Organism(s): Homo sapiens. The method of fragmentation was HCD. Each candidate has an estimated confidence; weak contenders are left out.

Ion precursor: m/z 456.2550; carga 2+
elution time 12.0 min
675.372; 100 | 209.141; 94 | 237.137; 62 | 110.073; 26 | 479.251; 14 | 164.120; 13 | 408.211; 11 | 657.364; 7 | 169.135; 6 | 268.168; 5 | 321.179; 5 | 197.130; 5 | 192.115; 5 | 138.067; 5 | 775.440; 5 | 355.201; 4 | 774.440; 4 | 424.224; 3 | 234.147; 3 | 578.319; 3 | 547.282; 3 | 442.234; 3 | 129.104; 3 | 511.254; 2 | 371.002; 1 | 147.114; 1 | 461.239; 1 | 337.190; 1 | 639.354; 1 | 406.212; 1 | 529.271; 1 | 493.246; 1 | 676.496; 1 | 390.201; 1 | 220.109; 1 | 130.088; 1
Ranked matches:
  HVPVASSSK	confident, 99%
Modifications: none | Elemental formula: C39H66N12O13 | Precursor error: +9.0 ppm | Bond coverage: 8 of 8 | Protein's organism: Homo sapiens | Observed mass: 910.495 Da | Stretches of unproven order: none
Annotation:
675.372,y7
209.141,a2
237.137,b2
110.073,immonium H
479.251,y5
408.211,y4
657.364,y7-H2O
169.135,internal-VP-CO
268.168,internal-PVA
321.179,y3
197.130,internal-VP
355.201,internal-PVAS
774.440,y8
234.147,y2
578.319,y6
442.234,internal-PVASS
129.104,y1-H2O
147.114,y1
461.239,y5-H2O
390.201,y4-H2O
130.088,y1-NH3